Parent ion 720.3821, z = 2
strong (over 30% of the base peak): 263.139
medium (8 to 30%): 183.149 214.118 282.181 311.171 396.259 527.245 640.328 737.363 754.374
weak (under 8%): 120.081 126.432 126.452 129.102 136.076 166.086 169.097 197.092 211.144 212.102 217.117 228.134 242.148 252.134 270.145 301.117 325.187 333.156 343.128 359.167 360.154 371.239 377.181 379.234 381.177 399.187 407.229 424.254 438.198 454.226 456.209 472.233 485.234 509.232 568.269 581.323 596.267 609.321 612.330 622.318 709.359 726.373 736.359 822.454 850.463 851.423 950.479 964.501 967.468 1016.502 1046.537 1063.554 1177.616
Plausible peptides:
1. VNPLPATEGALNPF - 99%
PTMs: none
Theoretical neutral mass: 1438.7456 Da
Backbone bonds with an ion: 6 of 13
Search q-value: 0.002
Protein match: Uncharacterized protein (SMACR_06292, A0A8S8ZWH9)
Taxon: Sordaria macrospora
Cleavage: one end was not made by the enzyme
Order not shown by the fragments: V1-N2, P5-L11
Explained peaks: 120.08 (immonium F), 166.09 (y1), 169.10 (int PA), 183.15 (int PL-28), 197.09 (b2-17), 211.14 (int PL), 212.10 (int NP), 214.12 (b2), 228.13 (int LN), 242.15 (int GAL), 252.13 (int PAT-18), 263.14 (y2), 270.15 (int PAT), 282.18 (int LPA), 311.17 (b3), 325.19 (int NPL), 360.15 (y3-17), 377.18 (y3), 379.23 (int PLPA), 396.26 (a4), 399.19 (int PATE), 407.23 (b4-17), 424.25 (b4), 456.21 (int PATEG), 527.25 (int PATEGA), 609.32 (int PLPATE), 1016.50 (y10), 1177.62 (b12)

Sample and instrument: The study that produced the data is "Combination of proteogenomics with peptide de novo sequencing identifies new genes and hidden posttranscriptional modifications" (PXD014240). The origin of the sample is Sordaria macrospora. The sample: strain: R19027 (wild type); genotype: wild type; genome: PRJNA391581; material: mycelium; time: 7 days; medium: BMM liquid medium; method: trypsin digestion, pH 8. Digestion was done with trypsin.